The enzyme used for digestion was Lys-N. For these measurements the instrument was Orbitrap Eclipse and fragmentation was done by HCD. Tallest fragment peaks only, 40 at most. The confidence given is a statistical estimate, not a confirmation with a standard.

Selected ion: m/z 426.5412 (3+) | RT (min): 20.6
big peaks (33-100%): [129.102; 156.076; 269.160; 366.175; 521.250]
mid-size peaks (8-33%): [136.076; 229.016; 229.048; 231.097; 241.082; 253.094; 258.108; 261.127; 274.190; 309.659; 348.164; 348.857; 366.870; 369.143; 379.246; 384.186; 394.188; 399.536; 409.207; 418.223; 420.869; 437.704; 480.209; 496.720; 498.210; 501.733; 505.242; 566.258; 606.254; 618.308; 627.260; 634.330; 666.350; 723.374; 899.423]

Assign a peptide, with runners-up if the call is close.
KEEQELHDIH (0.99)

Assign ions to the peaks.
* 156.076 = y1
* 253.094 = internal HD
* 258.108 = internal EQ
* 261.127 = y4^2+
* 269.160 = y2
* 366.175 = y3-H2O
* 384.186 = y3
* 420.869 = precursor-NH3^3+
* 437.704 = y7-NH3^2+
* 496.720 = b8-NH3^2+
* 498.210 = b4-NH3
* 501.733 = y8-H2O^2+
* 505.242 = b8^2+
* 521.250 = y4
* 566.258 = y9-H2O^2+
* 627.260 = b5-NH3
* 634.330 = y5

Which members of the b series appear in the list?
b8.

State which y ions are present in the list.
y1, y2, y3, y4 and y5.

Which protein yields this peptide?
Neuronal membrane glycoprotein M6-a (GPM6A, P51674), residues 257 to 266.

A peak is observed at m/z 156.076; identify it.
At m/z 156.076: y1, corresponding to the last residue (H), charge 1+.